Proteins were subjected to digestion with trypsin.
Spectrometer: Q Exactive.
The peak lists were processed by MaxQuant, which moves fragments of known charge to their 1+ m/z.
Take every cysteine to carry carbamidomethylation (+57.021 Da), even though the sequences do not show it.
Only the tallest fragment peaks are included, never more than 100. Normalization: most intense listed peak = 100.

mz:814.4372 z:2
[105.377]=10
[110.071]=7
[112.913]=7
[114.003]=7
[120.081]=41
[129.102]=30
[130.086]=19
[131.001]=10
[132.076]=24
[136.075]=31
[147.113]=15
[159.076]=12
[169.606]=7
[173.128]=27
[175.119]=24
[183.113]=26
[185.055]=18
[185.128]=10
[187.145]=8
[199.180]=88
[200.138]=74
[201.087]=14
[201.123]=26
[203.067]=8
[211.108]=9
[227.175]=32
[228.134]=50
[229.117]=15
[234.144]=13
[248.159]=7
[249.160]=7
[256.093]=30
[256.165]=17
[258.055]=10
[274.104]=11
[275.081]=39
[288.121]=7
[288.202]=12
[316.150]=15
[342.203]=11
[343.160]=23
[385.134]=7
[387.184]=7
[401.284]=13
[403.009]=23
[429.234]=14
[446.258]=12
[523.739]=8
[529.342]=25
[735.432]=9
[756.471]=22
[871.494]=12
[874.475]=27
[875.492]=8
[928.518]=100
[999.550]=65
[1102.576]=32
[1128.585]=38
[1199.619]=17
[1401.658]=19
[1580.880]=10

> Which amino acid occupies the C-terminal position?
Arginine, written R.

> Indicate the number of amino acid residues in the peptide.
Residue count: 16.

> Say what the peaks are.
175.119 = y1+, 199.180 = a2+, 227.175 = b2+, 256.093 = internal DSA-H2O, 274.104 = internal DSA, 288.202 = y2+, 316.150 = internal LDS, 342.203 = b3+, 343.160 = internal DNI, 387.184 = internal LDSA, 401.284 = y3+, 429.234 = b4+, 529.342 = y5+, 756.471 = y7+, 871.494 = y8+, 928.518 = y9+, 999.550 = y10+, 1128.585 = y11+, 1199.619 = y12+

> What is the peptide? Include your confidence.
1. LLDSAEAGDNIGALLR [confident]

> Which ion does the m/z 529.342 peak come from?
At m/z 529.342 the ion is y5+, which denotes the last 5 residues (GALLR), charge 1+.

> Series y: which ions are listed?
y1, y2, y3, y5, y7, y8, y9, y10, y11 and y12.